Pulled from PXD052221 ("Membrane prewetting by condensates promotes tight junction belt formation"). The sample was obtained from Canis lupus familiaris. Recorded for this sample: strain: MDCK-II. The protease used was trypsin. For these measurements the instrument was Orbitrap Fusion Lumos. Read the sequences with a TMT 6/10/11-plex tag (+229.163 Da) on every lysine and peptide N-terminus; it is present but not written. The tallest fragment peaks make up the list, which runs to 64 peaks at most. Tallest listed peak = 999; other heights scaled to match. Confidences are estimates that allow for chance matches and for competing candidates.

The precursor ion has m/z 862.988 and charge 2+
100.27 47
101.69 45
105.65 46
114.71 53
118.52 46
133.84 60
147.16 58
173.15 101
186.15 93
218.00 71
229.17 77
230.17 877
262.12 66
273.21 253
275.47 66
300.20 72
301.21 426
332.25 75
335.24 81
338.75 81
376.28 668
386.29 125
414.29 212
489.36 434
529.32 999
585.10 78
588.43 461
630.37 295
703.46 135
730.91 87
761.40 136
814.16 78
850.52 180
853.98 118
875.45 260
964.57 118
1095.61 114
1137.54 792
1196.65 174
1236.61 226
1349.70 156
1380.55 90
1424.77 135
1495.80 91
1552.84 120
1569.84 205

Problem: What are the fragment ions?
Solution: 529.32 b3, 230.17 cleaved tag, 1137.54 b8, 376.28 y1, 588.43 y3, 489.36 y2, 301.21 b1, 630.37 b4, 875.45 b6, 273.21 a1, 1236.61 b9, 414.29 b2, 850.52 y5, 1196.65 y8, 1349.70 b10, 761.40 b5, 703.46 y4, 1424.77 y10, 386.29 a2, 964.57 y6, 853.98 precursor-H2O^2+, 1095.61 y7

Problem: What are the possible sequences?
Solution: ALDTMNFDVIK
How sure: confident

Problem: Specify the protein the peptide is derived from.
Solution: Poly(A) binding protein cytoplasmic 1 (A0A8C0NTE6), residues 342 to 352; it is shared, with other genes numbering 11.